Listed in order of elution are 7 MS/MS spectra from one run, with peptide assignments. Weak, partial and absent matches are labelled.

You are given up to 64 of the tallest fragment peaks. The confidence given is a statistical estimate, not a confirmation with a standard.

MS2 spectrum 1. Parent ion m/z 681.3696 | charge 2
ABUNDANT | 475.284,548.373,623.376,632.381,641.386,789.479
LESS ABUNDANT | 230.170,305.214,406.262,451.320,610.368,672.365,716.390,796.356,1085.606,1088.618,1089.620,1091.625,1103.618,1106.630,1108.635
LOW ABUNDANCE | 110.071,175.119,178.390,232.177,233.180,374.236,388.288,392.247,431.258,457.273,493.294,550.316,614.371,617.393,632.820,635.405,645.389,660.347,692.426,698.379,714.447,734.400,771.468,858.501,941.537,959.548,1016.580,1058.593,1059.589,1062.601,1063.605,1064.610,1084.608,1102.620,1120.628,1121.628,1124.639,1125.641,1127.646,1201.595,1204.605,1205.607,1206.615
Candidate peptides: {"[+304.2071]-TS[+79.9663]PGSPK[+304.2071]": "99%"}
Molecular formula: C44[13C]14H99N10[15N]4O20P
Monoisotopic mass: 1360.7249 Da
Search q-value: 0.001
Protein: 5'-AMP-activated protein kinase subunit gamma-2 (Prkag2, Q91WG5)
Location: 97-103
Peaks accounted for:
* 305.214 = intact tag
* 406.262 = b1
* 451.320 = y1
* 475.284 = b2-H3PO4
* 548.373 = y2
* 617.393 = y3-H2O
* 632.381 = p-H3PO4++
* 635.405 = y3
* 672.365 = p-H2O++
* 692.426 = y4
* 716.390 = b5-H3PO4
* 771.468 = y5-H2O
* 789.479 = y5
* 796.356 = b5-H2O
* 858.501 = y6-H3PO4

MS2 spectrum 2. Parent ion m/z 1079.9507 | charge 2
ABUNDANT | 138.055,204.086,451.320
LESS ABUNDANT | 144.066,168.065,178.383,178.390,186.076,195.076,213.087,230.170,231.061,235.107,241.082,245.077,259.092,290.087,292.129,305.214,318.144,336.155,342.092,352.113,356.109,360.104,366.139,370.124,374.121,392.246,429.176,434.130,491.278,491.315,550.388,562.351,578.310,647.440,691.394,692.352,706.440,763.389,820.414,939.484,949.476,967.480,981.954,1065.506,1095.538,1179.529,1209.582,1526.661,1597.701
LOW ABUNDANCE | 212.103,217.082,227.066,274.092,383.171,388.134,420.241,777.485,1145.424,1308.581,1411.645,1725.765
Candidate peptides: {"[+304.2071]-GESNAGFQNSDDAQTS[+79.9663]F": "80%", "[+304.2071]-GESNAGFQNSDDAQT[+79.9663]SF": "20%"}
The site of the modification is ambiguous.
Protein: Angiotensin-converting enzyme 2 (Ace2, Q8R0I0)
Location: 789-805
Peaks accounted for (first sequence):
* 235.107 = y2-H3PO4
* 305.214 = intact tag
* 336.155 = y3-H3PO4
* 434.130 = y3
* 491.278 = b2
* 578.310 = b3
* 692.352 = b4
* 763.389 = b5
* 820.414 = b6
* 939.484 = a7
* 949.476 = b7-H2O
* 967.480 = b7
* 1095.538 = b8
* 1209.582 = b9
* 1411.645 = b11
* 1526.661 = b12
* 1597.701 = b13
* 1725.765 = b14

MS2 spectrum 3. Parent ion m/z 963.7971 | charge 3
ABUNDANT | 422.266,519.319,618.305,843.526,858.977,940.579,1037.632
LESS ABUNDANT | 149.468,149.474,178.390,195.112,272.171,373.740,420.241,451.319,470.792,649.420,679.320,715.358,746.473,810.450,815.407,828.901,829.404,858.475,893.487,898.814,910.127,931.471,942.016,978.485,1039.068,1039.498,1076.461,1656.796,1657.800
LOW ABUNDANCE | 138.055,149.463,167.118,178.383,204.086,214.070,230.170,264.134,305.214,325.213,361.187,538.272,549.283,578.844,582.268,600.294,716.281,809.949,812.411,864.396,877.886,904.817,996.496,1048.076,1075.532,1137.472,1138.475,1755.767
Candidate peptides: {"[+304.2071]-DES[+79.9663]PPPS[+79.9663]PPPSYHPPPPPTK[+304.2071]": "98%"}
Molecular formula: C114[13C]14H193N25[15N]4O42P2
Monoisotopic mass: 2888.3684 Da
Protein: NHS-like protein 3 (Nhsl3, A2A7S8)
Location: 665-684
Peaks accounted for:
* 167.118 = internal PP-CO
* 195.112 = internal PP
* 305.214 = intact tag
* 325.213 = y3++
* 373.740 = y4++
* 420.241 = b1
* 422.266 = y5++
* 451.319 = y1
* 470.792 = y6++
* 519.319 = y7++
* 549.283 = b2
* 578.844 = y8-H2O++
* 582.268 = internal PPSYH
* 618.305 = b3-H3PO4
* 649.420 = y3
* 679.320 = internal PPPSYH
* 715.358 = b4-H3PO4
* 716.281 = b3
* 746.473 = y4
* 809.949 = y12++
* 812.411 = b5-H3PO4
* 843.526 = y5
* 858.475 = y13++
* 877.886 = b13-H3PO4++
* 940.579 = y6
* 1037.632 = y7
* 1076.461 = b7-H3PO4

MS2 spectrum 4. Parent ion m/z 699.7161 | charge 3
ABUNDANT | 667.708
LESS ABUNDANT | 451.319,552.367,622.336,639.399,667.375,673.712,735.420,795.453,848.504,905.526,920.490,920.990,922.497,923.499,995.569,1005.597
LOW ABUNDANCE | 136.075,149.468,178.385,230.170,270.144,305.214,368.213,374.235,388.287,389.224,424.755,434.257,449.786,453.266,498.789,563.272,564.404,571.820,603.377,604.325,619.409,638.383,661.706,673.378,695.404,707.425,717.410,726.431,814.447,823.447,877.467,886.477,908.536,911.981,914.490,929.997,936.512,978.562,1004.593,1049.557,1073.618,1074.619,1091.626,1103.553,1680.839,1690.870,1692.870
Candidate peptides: {"[+304.2071]-ETSIIGVSLS[+79.9663]SSTK[+304.2071]": "95%"}
Molecular formula: C75[13C]14H156N17[15N]4O33P
Monoisotopic mass: 2096.1263 Da
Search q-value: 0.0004
Protein: Quinone oxidoreductase (Cryz, P47199)
Location: 265-278
Peaks accounted for:
* 305.214 = intact tag
* 434.257 = b1
* 451.319 = y1
* 552.367 = y2
* 604.325 = b3-H2O
* 622.336 = b3
* 639.399 = y3
* 707.425 = a4
* 717.410 = b4-H2O
* 726.431 = y4
* 735.420 = b4
* 795.453 = y5-H3PO4
* 823.447 = y13-H2O++
* 848.504 = b5
* 905.526 = b6
* 908.536 = y6-H3PO4
* 995.569 = y7-H3PO4
* 1004.593 = b7
* 1005.597 = b7 13C
* 1073.618 = b8-H2O
* 1091.626 = b8

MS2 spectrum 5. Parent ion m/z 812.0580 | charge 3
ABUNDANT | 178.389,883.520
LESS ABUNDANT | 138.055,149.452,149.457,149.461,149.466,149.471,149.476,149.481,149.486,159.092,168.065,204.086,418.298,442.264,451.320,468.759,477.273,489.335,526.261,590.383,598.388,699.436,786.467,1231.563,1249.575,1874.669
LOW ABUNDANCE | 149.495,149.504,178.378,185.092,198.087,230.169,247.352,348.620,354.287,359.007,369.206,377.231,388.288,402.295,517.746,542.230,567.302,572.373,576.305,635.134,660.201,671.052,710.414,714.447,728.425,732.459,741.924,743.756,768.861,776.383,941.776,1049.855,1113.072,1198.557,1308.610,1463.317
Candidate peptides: {"[+304.2071]-LATS[+79.9663]S[+79.9663]PEQSWPSTFK[+304.2071]": "50%", "[+304.2071]-LATSS[+79.9663]PEQS[+79.9663]WPSTFK[+304.2071]": "35%", "[+304.2071]-LATS[+79.9663]SPEQS[+79.9663]WPSTFK[+304.2071]": "10%"}
The site of the modification is ambiguous.
Protein: Protein PML (Pml, Q60953)
Location: 511-525
Peaks accounted for (first sequence):
* 159.092 = imm(W)
* 418.298 = b1
* 442.264 = y5++
* 451.320 = y1
* 489.335 = b2
* 572.373 = b3-H2O
* 590.383 = b3
* 598.388 = y2
* 699.436 = y3
* 786.467 = y4
* 883.520 = y5

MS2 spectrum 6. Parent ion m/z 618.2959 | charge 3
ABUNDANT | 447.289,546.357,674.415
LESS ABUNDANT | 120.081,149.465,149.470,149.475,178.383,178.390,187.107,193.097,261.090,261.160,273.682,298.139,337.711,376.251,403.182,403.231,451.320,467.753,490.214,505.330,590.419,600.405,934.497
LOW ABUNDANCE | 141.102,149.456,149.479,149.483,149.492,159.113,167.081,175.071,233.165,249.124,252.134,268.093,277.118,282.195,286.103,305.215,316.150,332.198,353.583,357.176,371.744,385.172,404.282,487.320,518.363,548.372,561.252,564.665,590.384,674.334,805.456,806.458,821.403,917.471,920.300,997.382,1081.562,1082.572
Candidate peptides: {"[+304.2071]-AAVQMEFLASSES[+79.9663]V": "80%", "[+304.2071]-AAVQMEFLASS[+79.9663]ESV": "15%", "[+304.2071]-AAVQMEFLAS[+79.9663]SESV": "5%"}
The site of the modification is ambiguous.
Protein: Solute carrier family 2, facilitated glucose transporter member 2 (Slc2a2, P14246)
Location: 510-523
Peaks accounted for (first sequence):
* 120.081 = imm(F)
* 175.071 = internal SS
* 187.107 = y2-H3PO4
* 233.165 = internal FL-CO
* 249.124 = internal EF-CO
* 261.090 = internal ME
* 261.160 = internal FL
* 277.118 = internal EF
* 305.215 = intact tag
* 316.150 = y3-H3PO4
* 332.198 = internal FLA
* 376.251 = b1
* 403.182 = y4-H3PO4
* 447.289 = b2
* 490.214 = y5-H3PO4
* 518.363 = a3
* 546.357 = b3
* 561.252 = y6-H3PO4
* 674.334 = y7-H3PO4
* 674.415 = b4
* 805.456 = b5
* 821.403 = y8-H3PO4
* 917.471 = b6-NH3
* 934.497 = b6
* 1081.562 = b7
* 1082.572 = b7 13C

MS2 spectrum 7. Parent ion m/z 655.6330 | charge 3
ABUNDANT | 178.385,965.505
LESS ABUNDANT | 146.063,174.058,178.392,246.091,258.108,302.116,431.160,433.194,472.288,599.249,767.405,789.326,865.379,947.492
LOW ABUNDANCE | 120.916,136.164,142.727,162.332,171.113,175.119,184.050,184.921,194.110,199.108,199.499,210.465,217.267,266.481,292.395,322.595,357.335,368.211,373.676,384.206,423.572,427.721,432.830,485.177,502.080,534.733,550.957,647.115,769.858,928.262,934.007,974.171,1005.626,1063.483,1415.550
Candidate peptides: {"[+42.0106]-MQEMNLLPTPES[+79.9663]PVTR": "99%"}
Molecular formula: C80H134N21O30PS2
Monoisotopic mass: 1963.8785 Da
Protein: 26S proteasome regulatory subunit 6A (Psmc3, O88685)
Location: 1-16
Peaks accounted for:
* 146.063 = a1
* 171.113 = internal PT-CO
* 174.058 = b1
* 175.119 = y1
* 199.108 = internal PT
* 246.091 = internal MN
* 258.108 = internal QE
* 302.116 = b2
* 384.206 = y7-H3PO4++
* 431.160 = b3
* 433.194 = y7++
* 472.288 = y4
* 767.405 = y7-H3PO4
* 789.326 = b6
* 865.379 = y7
* 965.505 = y9-H3PO4
* 1063.483 = y9

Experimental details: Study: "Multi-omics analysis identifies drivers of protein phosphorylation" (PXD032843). The sample comes from Mus musculus. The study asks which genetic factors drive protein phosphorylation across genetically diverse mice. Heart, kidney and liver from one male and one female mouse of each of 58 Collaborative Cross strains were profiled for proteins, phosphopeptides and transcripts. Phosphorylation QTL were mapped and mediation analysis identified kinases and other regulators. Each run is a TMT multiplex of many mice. Sample conditions: strain: Collaborative Cross strains (mixed in multiplex); material: kidney; treatment: fasted 6 hours; extract: Fe-NTA phosphopeptide enrichment; multiplexed samples: male and female mice of 58 Collaborative Cross strains plus pooled reference. Protease used: trypsin. Fragmentation technique: HCD.